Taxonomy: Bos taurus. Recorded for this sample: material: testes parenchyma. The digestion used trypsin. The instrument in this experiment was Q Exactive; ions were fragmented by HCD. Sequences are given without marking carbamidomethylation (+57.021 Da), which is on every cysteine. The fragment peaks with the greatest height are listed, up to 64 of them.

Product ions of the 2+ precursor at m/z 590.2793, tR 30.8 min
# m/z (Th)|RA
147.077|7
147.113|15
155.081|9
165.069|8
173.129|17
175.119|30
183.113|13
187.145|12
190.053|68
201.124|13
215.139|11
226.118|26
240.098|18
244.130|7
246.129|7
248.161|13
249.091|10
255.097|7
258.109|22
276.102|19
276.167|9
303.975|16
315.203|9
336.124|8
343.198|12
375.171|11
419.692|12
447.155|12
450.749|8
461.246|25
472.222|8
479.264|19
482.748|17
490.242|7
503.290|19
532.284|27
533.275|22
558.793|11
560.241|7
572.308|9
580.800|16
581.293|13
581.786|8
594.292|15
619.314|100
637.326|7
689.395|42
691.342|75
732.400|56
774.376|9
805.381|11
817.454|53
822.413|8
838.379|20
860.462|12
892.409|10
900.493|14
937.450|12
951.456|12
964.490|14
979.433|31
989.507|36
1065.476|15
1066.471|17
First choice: LSSSDAEDSLR
Estimated probability: 0.99
Elemental formula: C46H78N14O22
Theoretical neutral mass: 1178.5415 Da
Precursor error: +2.1 ppm
Intensity explained: 20%
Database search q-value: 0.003
Measured neutral mass: 1178.544 Da
Interpreted peaks:
619.314: y5
979.433: y9
175.119: y1
1066.471: y10
173.129: a2
183.113: b2-H2O
201.124: b2
805.381: y7
892.409: y8
Probable second peptide in the scan: ATAVM[Oxidation]PDGQFK (2+), giving y1 147.113, b3 244.130, b4 343.198, y4 479.264, y5 594.292, y6 691.342, y7 838.379, y8 937.450